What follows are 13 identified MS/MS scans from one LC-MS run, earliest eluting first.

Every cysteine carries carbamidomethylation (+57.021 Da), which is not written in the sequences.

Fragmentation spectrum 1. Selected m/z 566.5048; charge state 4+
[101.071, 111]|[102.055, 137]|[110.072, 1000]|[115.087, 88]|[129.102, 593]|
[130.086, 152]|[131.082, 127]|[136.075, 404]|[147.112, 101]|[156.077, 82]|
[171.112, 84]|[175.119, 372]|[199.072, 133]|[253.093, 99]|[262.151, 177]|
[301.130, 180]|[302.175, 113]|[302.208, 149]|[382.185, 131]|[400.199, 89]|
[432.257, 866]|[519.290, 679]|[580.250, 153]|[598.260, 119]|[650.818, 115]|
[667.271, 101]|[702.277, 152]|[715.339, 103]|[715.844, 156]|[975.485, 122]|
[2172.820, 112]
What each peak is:
m/z 175.119: y1
m/z 262.151: y2
m/z 432.257: y4
m/z 519.290: y5
m/z 975.485: y9
m/z 598.260: b7
m/z 702.277: b14 2+
m/z 580.250: b7-H2O
m/z 131.082: a2
m/z 171.112: internal-GL
m/z 253.093: internal-HD
m/z 301.130: internal-YH
m/z 101.071: immonium Q
m/z 102.055: immonium E
m/z 110.072: immonium H
m/z 136.075: immonium Y
Best hit: ASSHGSASESSYHDVNQSGLSR, 90%
Elemental formula: C90H139N31O38
Error: +0.2 ppm
Neutral mass: 2261.990 Da

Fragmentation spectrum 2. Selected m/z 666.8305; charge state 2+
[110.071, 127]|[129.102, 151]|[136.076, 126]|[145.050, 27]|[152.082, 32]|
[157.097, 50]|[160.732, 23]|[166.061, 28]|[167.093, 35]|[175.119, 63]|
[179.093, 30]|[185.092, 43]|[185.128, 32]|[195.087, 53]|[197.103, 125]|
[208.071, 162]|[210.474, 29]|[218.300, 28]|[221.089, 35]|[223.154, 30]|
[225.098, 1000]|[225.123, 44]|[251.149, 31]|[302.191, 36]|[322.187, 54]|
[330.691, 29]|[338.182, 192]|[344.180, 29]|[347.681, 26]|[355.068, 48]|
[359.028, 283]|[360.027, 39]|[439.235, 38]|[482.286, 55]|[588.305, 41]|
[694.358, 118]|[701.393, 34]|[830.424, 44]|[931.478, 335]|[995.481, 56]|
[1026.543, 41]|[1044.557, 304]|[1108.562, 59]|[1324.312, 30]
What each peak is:
m/z 175.119: y1
m/z 995.481: y8
m/z 1108.562: y9
m/z 225.098: b2
m/z 338.182: b3
m/z 588.305: y5-CH4SO
m/z 701.393: y6-CH4SO
m/z 931.478: y8-CH4SO
m/z 197.103: a2
m/z 344.180: internal-LTE
m/z 110.071: immonium H
Best hit: SHLTEIM(+15.99)QTTR, 90%
Elemental formula: C54H93N17O20S
Error: -2.9 ppm
Neutral mass: 1331.646 Da

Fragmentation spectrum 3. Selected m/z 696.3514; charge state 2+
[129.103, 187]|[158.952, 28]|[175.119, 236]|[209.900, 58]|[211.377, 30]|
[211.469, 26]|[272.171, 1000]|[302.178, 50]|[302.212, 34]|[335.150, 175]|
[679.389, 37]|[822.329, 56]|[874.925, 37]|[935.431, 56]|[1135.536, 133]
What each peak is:
m/z 175.119: y1
m/z 335.150: y2
m/z 822.329: y7
m/z 935.431: y8
m/z 1135.536: y10
Best hit: KQSIIEGSVDCR, 90%
Elemental formula: C56H98N18O21S
Error: +0.6 ppm
Neutral mass: 1390.688 Da

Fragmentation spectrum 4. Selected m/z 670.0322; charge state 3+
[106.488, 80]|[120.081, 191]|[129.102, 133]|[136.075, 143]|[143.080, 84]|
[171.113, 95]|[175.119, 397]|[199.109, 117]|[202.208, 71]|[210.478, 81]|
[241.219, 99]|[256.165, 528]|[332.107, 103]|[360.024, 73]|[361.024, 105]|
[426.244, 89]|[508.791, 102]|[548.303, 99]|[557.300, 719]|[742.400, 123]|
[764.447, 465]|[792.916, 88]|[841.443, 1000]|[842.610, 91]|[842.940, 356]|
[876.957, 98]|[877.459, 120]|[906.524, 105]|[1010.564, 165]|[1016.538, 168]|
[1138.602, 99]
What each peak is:
m/z 175.119: y1
m/z 426.244: y4
m/z 1010.564: y10
m/z 792.916: y15 2+
m/z 841.443: y16 2+
m/z 876.957: y17 2+
m/z 143.080: b2
m/z 256.165: b3
m/z 548.303: b11 2+
m/z 742.400: b15 2+
m/z 171.113: internal-PT-CO
m/z 199.109: internal-PT
m/z 877.459: y17 2+ isotope
Best hit: AALAPTTSERPSVTTVGPPR, 90%
Elemental formula: C86H146N26O29
Error: -0.1 ppm
Neutral mass: 2007.075 Da

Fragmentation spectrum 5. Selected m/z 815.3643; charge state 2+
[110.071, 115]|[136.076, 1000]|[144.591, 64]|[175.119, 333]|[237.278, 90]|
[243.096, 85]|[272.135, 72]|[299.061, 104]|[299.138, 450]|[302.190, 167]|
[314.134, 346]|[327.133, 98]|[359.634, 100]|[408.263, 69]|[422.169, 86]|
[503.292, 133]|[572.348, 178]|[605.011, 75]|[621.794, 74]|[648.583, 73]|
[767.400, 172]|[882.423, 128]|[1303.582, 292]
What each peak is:
m/z 175.119: y1
m/z 503.292: y4
m/z 767.400: y6
m/z 882.423: y7
m/z 1303.582: y11
m/z 327.133: b2
m/z 299.138: a2
m/z 136.076: immonium Y
Best hit: YYSGNYDTYVQTR, 90%
Elemental formula: C73H100N18O25
Error: +2.1 ppm
Neutral mass: 1628.714 Da

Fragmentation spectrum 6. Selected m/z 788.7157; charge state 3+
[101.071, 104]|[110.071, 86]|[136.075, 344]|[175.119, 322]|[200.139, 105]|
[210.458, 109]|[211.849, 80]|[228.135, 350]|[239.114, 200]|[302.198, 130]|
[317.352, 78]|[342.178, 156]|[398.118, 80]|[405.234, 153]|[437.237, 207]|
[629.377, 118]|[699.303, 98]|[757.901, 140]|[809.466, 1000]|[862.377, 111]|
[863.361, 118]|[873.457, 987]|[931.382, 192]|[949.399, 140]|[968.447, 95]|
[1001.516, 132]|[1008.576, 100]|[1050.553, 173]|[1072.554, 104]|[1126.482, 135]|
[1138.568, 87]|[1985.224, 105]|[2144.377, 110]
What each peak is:
m/z 175.119: y1
m/z 629.377: y5
m/z 873.457: y7
m/z 437.237: y7 2+
m/z 1001.516: y8
m/z 1072.554: y9
m/z 239.114: b2
m/z 699.303: b7
m/z 862.377: b8
m/z 949.399: b9
m/z 809.466: y7-CH4SO
m/z 405.234: y7-CH4SO 2+
m/z 931.382: b9-H2O
m/z 200.139: internal-NI-CO
m/z 228.135: internal-NI
m/z 342.178: internal-NNI
m/z 101.071: immonium Q
m/z 110.071: immonium H
m/z 136.075: immonium Y
Best hit: THSQTSGYSLTEAQPM(+15.99)NNIIR, 90%
Elemental formula: C98H158N30O36S
Error: +3.3 ppm
Neutral mass: 2363.125 Da

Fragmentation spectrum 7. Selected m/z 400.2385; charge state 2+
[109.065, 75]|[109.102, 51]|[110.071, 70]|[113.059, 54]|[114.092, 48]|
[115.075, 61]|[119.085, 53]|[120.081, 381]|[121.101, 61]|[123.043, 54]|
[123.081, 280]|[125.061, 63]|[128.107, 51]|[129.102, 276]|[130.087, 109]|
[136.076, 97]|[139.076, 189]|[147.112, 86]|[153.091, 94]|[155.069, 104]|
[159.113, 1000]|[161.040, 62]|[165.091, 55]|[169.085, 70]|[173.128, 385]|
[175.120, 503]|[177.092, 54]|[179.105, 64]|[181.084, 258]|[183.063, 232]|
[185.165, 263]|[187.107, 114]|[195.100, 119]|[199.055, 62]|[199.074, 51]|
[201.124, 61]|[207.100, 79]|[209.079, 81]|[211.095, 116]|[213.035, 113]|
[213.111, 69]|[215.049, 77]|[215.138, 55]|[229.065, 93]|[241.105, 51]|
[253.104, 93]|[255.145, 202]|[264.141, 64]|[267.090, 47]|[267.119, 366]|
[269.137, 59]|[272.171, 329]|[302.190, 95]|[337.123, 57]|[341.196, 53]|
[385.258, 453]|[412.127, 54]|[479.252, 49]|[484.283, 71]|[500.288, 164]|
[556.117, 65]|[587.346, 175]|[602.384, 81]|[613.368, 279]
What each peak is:
m/z 175.120: y1
m/z 272.171: y2
m/z 385.258: y3
m/z 500.288: y4
m/z 613.368: y5
m/z 187.107: b2
m/z 255.145: y2-NH3
m/z 159.113: a2
Best hit: SVLDIPR, 99%
Elemental formula: C35H62N10O11
Error: +3.1 ppm
Neutral mass: 798.462 Da

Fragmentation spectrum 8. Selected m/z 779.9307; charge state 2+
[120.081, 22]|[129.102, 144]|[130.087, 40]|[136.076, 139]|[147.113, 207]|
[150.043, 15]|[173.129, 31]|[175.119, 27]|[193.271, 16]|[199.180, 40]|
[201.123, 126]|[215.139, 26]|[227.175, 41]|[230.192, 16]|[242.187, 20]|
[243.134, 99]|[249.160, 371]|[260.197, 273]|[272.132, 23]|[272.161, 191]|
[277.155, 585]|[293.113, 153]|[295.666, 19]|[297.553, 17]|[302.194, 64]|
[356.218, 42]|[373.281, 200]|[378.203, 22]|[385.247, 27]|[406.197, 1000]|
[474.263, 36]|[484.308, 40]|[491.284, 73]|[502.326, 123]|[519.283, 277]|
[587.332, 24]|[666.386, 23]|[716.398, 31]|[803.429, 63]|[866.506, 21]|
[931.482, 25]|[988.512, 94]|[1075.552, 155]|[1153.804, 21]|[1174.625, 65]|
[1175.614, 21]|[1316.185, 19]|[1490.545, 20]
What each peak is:
m/z 175.119: y1
m/z 716.398: y8
m/z 803.429: y9
m/z 931.482: y11
m/z 988.512: y12
m/z 1075.552: y13
m/z 1174.625: y14
m/z 201.123: b2
m/z 272.161: b3
m/z 385.247: b4
m/z 484.308: b5
m/z 173.129: a2
Best hit: TVALVSGGASGLGAATAR, 99%
Elemental formula: C65H115N21O23
Error: -0.4 ppm
Neutral mass: 1557.847 Da

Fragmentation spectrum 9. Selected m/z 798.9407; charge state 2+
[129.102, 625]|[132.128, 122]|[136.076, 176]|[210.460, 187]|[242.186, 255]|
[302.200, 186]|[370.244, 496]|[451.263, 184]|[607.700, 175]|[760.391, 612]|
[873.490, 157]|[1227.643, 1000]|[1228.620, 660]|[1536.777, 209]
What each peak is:
m/z 451.263: y3
m/z 760.391: y6
m/z 873.490: y7
m/z 1227.643: y11
m/z 242.186: b2
m/z 370.244: b3
m/z 136.076: immonium Y
Best hit: LKQPAGELPPDLYR, 90%
Elemental formula: C73H117N19O21
Error: -0.2 ppm
Neutral mass: 1595.867 Da

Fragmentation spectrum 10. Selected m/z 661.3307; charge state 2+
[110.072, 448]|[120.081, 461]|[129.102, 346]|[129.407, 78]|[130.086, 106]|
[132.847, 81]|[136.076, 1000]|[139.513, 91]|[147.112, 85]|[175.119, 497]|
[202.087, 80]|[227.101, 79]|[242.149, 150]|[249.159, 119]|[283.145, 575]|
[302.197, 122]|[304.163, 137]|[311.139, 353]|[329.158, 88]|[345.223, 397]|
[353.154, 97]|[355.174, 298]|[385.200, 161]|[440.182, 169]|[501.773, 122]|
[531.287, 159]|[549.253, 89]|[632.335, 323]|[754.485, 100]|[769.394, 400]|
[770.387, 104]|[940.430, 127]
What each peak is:
m/z 175.119: y1
m/z 345.223: y3
m/z 531.287: y5
m/z 632.335: y6
m/z 769.394: y7
m/z 385.200: y7 2+
m/z 311.139: b2
m/z 440.182: b3
m/z 283.145: a2
m/z 110.072: immonium H
m/z 120.081: immonium F
m/z 136.076: immonium Y
Best hit: YFEIHTADLGR, 99%
Elemental formula: C60H88N16O18
Error: +0.5 ppm
Neutral mass: 1320.647 Da

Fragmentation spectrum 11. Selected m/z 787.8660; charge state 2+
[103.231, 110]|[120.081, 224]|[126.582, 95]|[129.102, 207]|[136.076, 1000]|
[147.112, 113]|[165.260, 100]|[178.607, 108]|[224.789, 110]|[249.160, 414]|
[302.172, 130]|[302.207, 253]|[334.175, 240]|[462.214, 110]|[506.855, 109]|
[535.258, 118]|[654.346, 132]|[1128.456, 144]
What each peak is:
m/z 147.112: y1
m/z 462.214: y4
m/z 1128.456: y10
m/z 334.175: b3
m/z 129.102: y1-H2O
m/z 249.160: a2
m/z 136.076: immonium Y
Best hit: LYGISDDSYVEGEK, 90%
Elemental formula: C69H103N15O27
Error: +1.7 ppm
Neutral mass: 1573.717 Da

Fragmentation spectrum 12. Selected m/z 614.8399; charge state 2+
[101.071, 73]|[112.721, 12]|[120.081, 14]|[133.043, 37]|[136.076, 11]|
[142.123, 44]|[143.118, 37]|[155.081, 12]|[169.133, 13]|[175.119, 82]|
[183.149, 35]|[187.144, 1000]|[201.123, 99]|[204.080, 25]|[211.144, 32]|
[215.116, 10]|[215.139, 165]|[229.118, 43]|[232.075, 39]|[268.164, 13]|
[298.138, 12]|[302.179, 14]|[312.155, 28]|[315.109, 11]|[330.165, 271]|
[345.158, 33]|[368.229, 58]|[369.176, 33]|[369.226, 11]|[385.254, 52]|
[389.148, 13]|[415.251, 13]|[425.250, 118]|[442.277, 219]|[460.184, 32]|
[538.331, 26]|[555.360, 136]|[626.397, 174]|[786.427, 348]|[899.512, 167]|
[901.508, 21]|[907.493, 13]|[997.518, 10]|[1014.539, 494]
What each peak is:
m/z 175.119: y1
m/z 385.254: y3
m/z 442.277: y4
m/z 555.360: y5
m/z 626.397: y6
m/z 786.427: y7
m/z 899.512: y8
m/z 1014.539: y9
m/z 215.139: b2
m/z 330.165: b3
m/z 368.229: y3-NH3
m/z 425.250: y4-NH3
m/z 538.331: y5-NH3
m/z 997.518: y9-NH3
m/z 312.155: b3-H2O
m/z 187.144: a2
m/z 155.081: internal-GP
m/z 183.149: internal-PL-CO
m/z 201.123: internal-ID-CO
m/z 204.080: internal-CA-CO
m/z 211.144: internal-PL
m/z 229.118: internal-ID
m/z 232.075: internal-CA
m/z 268.164: internal-IGP
m/z 345.158: internal-ICA
m/z 389.148: internal-DIC
m/z 460.184: internal-DICA
m/z 133.043: immonium C(cam)
Best hit: TIDICAIGPLR, 99%
Elemental formula: C53H93N15O16S
Error: +0.6 ppm
Neutral mass: 1227.665 Da

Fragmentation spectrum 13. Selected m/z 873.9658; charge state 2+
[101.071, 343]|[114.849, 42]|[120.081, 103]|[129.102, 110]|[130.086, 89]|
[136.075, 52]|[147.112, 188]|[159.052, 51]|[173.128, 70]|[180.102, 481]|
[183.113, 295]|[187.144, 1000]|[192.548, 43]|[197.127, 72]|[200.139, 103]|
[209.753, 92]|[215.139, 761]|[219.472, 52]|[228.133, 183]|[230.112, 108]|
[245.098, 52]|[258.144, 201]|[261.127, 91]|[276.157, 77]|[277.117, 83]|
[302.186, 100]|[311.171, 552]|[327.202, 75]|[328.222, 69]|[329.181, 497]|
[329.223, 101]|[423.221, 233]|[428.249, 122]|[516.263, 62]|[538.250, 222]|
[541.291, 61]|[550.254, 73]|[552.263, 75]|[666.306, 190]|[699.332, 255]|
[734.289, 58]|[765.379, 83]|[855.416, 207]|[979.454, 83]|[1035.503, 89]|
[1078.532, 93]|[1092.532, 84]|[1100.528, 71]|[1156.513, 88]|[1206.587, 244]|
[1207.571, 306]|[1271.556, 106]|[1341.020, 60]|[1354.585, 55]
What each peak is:
m/z 147.112: y1
m/z 276.157: y2
m/z 538.250: y4
m/z 666.306: y5
m/z 765.379: y6
m/z 979.454: y8
m/z 1078.532: y9
m/z 1206.587: y11
m/z 329.181: b3
m/z 428.249: b4
m/z 129.102: y1-H2O
m/z 130.086: y1-NH3
m/z 258.144: y2-H2O
m/z 183.113: b2-H2O
m/z 311.171: b3-H2O
m/z 173.128: a2
m/z 228.133: internal-GAV
m/z 327.202: internal-GAVV
m/z 101.071: immonium Q
m/z 120.081: immonium F
Best hit: VTQVIGAVVDVQFDEK, 98%
Elemental formula: C78H127N19O26
Error: -1.7 ppm
Neutral mass: 1745.917 Da

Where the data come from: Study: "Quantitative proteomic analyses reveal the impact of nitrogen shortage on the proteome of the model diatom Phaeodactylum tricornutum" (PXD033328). Species: Phaeodactylum tricornutum. Conditions of this sample: strain: Pt1 CCMP2561; material: cells; time: 7 days. Protein cleavage by trypsin. Instrument: Q Exactive HF, HCD.